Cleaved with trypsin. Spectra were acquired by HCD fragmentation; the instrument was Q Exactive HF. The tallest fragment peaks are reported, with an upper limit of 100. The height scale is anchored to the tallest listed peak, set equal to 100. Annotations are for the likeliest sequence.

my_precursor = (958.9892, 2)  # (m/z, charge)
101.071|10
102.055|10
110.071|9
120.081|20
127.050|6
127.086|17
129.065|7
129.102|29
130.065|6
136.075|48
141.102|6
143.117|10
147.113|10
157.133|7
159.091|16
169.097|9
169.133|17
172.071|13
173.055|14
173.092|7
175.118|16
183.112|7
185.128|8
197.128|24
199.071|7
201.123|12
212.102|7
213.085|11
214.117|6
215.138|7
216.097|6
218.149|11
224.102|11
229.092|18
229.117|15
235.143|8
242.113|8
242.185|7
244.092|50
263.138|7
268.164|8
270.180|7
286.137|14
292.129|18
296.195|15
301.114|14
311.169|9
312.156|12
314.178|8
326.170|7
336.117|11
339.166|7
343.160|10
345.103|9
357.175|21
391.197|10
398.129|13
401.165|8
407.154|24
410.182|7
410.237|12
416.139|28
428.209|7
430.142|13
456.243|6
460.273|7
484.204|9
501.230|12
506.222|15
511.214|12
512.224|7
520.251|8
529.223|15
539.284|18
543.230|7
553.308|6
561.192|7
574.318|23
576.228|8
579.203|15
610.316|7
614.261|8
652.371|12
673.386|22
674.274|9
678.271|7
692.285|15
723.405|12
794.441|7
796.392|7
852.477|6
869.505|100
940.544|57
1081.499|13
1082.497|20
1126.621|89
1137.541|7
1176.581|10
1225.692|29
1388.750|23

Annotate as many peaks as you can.
869.505  y8
1126.621  y10
940.544  y9
244.092  internal DGA
136.075  imm. Y
129.102  y1-18
1225.692  y11
407.154  internal DGAY
574.318  y5
1388.750  y12
673.386  y6
357.175  internal NEL
292.129  internal GAY
539.284  internal PVVNE
159.091  imm. W
692.285  b7
529.223  b6
296.195  internal PVV
173.055  b2
286.137  b3
501.230  a6
511.214  b6-18
201.123  y2-17
410.237  internal PVVN
218.149  y2
147.113  y1
391.197  internal GAYV
343.160  internal VNE
102.055  imm. E
674.274  b7-18
401.165  b4
268.164  internal APV
520.251  internal AYVW
460.273  y4
339.166  internal NEL-18
456.243  internal VNEL
852.477  y8-17

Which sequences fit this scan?
GDIDGAYVWAPVVNELAK
ID confidence: secure